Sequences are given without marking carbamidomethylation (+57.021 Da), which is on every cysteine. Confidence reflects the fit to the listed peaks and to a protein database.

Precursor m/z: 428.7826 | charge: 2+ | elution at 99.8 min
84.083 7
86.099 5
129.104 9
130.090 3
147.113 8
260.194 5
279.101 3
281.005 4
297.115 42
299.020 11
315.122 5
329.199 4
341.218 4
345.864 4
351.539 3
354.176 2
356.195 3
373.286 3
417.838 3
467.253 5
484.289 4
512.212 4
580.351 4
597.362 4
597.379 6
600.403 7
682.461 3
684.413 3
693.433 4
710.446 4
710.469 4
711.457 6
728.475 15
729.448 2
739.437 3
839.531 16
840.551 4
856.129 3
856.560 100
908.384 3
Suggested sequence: KQNILLK (prob. 98%)
Modifications: none
Formula: C39H73N11O10
Mass error: -4.1 ppm
Intensity explained: 57%
Bond coverage: 5 of 6
Protein: Protein translocase subunit SecD (secD, O26074)
Location: 73-79
Taxon: Helicobacter pylori
Measured neutral mass: 855.551 Da
Order taken from the database: N3-I4
Marked peaks: precursor 856.560, y(6) 728.475, y(1)-H2O 129.104, y(1) 147.113, y(5) 600.403, b(5) 597.379, b(4)-NH3 467.253, y(2) 260.194, imm L/I 86.099, b(6)-NH3 693.433, b(4) 484.289, b(5)-NH3 580.351, b(6) 710.446, internal NIL 341.218, internal QNI 356.195, y(3) 373.286, a(6) 682.461, b(3)-NH3 354.176

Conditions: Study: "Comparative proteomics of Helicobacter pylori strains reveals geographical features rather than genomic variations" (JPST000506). Sample conditions: organism: Helicobacter pylori. Protein cleavage by trypsin.